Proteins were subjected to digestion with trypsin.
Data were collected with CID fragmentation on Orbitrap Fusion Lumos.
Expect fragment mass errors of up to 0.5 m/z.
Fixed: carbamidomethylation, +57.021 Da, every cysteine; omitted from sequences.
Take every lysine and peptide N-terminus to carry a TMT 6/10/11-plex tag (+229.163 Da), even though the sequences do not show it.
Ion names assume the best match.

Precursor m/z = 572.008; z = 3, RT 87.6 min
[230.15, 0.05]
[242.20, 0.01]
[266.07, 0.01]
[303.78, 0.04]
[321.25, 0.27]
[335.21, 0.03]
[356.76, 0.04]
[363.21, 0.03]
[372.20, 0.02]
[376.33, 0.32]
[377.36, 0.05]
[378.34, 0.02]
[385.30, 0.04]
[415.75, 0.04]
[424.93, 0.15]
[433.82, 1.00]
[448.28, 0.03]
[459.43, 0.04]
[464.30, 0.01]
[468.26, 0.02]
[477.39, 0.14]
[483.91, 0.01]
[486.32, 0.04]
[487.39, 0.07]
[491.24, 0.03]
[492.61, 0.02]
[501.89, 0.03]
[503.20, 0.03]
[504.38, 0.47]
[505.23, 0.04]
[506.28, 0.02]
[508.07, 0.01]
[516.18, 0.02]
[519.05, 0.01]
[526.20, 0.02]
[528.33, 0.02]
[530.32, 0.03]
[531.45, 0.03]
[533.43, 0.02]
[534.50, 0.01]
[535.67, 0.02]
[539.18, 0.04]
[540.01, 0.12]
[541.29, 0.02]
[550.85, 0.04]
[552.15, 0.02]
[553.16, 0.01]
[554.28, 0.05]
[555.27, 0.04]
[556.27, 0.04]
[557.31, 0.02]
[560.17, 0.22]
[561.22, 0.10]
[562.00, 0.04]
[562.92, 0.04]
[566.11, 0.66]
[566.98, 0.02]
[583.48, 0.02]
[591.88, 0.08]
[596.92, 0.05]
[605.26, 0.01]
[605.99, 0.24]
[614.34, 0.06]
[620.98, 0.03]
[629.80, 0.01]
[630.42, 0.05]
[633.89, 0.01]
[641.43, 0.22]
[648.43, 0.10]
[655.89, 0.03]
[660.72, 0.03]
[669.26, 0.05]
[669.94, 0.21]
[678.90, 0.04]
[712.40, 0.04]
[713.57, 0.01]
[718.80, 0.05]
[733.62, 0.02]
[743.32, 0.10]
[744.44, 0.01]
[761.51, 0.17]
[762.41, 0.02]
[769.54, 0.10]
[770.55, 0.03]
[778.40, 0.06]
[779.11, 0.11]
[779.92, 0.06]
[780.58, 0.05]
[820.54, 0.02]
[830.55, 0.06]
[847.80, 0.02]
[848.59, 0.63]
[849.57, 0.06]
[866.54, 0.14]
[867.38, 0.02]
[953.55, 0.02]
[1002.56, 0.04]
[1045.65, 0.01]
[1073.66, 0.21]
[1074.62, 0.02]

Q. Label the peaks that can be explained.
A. 321.25 y3^2, 376.33 y1, 424.93 b6^2, 433.82 y6^2, 448.28 b2, 477.39 y7^2, 486.32 y2-H2O, 487.39 y2-NH3, 501.89 b8^2, 504.38 y2, 505.23 y2 13C, 566.11 parent-H2O^3, 605.99 b10^2, 630.42 b4-H2O, 641.43 y3, 648.43 b4, 712.40 y4, 713.57 y4 13C, 761.51 b5, 762.41 b5 13C, 769.54 y5, 770.55 y5 13C, 830.55 b6-H2O, 848.59 b6, 849.57 b6 13C, 866.54 y6, 867.38 y6 13C, 1002.56 b8, 1073.66 b9, 1074.62 b9 13C

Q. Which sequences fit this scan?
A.
- FALSLSPGAHQK, probability 99%

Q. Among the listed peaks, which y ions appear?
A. y1, y2, y3, y4, y5, y6 and y7.

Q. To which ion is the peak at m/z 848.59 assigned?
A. m/z 848.59, ion b6, the first 6 residues (FALSLS), charge 1+.

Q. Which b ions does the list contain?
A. b2, b4, b5, b6, b8, b9 and b10.

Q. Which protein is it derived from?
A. Myeloid differentiation primary response protein MyD88 (MYD88, Q99836), residues 239 to 250.